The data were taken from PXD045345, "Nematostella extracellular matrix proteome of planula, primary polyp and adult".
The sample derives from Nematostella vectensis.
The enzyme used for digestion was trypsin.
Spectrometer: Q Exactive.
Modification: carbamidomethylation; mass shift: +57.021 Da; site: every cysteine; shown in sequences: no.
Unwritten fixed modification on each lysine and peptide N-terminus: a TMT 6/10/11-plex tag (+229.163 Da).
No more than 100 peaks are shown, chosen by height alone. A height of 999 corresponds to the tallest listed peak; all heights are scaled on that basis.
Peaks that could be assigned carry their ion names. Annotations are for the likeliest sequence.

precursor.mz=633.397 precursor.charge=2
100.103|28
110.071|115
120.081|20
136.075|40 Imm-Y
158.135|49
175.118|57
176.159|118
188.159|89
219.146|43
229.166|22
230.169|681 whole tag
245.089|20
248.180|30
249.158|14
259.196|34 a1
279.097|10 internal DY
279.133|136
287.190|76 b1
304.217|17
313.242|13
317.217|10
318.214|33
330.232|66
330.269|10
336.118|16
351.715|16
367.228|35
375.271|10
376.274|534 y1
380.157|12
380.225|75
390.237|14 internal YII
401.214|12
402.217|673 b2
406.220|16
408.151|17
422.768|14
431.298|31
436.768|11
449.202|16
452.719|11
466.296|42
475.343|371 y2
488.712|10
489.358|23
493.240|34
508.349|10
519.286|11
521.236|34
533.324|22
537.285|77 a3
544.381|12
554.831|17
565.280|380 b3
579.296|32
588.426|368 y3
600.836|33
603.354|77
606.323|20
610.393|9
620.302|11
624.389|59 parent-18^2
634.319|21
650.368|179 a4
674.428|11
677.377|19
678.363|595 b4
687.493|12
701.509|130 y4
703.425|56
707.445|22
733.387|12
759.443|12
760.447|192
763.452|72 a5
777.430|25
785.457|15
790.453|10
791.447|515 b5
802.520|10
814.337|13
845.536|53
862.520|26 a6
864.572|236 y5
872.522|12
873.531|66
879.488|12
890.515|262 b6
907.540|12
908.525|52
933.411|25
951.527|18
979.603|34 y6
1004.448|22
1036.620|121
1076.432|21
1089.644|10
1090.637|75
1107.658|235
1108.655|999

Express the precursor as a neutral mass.
A neutral mass of 1264.779 Da follows from (m/z − 1.00728) × 2.

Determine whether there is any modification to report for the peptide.
No, there is none to report.

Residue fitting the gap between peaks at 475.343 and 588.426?
Gap of 113.083 observed, consistent with residue mass 113.084 for leucine or isoleucine (L/I).

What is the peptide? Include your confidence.
GDYIIVK [0.98]

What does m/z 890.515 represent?
At m/z 890.515: b6, corresponding to the first 6 residues (GDYIIV), charge 1+.

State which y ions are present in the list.
y1, y2, y3, y4, y5 and y6.

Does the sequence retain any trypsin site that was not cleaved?
No missed cleavages.

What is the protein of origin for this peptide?
SH3 domain-containing protein (NEMVEDRAFT_v1g141698, A7T1F0), residues 12 to 18.